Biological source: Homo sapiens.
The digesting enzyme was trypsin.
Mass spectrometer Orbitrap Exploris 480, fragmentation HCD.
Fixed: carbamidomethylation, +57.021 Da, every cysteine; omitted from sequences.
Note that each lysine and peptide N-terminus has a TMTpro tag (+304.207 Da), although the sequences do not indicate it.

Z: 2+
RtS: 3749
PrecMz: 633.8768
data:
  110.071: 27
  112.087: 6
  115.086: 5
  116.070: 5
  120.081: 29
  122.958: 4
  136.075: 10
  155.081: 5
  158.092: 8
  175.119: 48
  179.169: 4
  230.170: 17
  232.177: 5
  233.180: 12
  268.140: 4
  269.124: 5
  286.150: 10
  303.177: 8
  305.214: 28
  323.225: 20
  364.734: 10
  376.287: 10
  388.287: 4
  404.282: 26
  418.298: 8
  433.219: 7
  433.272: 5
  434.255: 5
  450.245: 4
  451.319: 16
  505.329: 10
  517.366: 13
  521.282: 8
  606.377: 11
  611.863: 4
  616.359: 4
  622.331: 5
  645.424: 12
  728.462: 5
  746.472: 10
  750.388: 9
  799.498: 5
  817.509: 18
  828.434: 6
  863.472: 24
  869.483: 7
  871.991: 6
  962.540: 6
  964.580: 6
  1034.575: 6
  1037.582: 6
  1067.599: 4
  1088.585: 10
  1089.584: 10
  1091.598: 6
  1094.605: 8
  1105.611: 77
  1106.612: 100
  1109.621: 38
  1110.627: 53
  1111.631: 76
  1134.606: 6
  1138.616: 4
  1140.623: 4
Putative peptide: VIQTAFQR
Posterior probability: 99%
PTMs: only the fixed ones | Calculated monoisotopic mass: 1265.7417 Da | Mass error: -2.1 ppm | Share of listed intensity explained: 32% | Cleavages seen: 7 of 7 | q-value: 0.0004 | Protein: Cholesteryl ester transfer protein (CETP, P11597) | Protein's organism: Homo sapiens | Precursor neutral mass: 1265.739 Da | Order not fixed by the main ion series: none
Matched peaks: 112.087 is Imm-R-17, 120.081 is Imm-F, 158.092 is y(1)-17, 175.119 is y(1), 286.150 is y(2)-17, 303.177 is y(2), 305.214 is intact tag, 376.287 is a(1), 404.282 is b(1), 433.219 is y(3)-17, 450.245 is y(3), 517.366 is b(2), 521.282 is y(4), 622.331 is y(5), 645.424 is b(3), 728.462 is b(4)-18, 746.472 is b(4), 750.388 is y(6), 799.498 is b(5)-18, 817.509 is b(5), 863.472 is y(7), 964.580 is b(6)